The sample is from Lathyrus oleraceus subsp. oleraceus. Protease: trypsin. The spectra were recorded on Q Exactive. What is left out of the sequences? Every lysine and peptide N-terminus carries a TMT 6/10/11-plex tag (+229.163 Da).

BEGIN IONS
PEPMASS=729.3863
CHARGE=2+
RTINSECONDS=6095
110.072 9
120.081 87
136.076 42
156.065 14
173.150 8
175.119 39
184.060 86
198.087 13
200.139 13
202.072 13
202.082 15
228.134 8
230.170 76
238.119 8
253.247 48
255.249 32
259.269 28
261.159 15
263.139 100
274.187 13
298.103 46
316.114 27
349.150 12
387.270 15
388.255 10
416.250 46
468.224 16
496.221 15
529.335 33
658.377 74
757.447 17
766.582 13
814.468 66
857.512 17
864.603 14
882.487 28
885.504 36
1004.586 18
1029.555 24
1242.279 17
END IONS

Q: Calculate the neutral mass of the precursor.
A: 1456.758 Da, from (m/z − 1.00728) × 2.

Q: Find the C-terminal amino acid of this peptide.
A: The residue is phenylalanine (F).

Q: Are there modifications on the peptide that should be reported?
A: No modifications to list.

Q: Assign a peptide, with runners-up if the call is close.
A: WIEVGAFYPF (prob. 99%)

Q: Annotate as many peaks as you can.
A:
120.081	imm(F)
136.076	imm(Y)
228.134	int VGA
230.170	intact tag
263.139	y2
388.255	a1
416.250	b1
529.335	b2
658.377	b3
757.447	b4
814.468	b5
857.512	a6
885.504	b6

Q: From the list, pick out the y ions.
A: y2.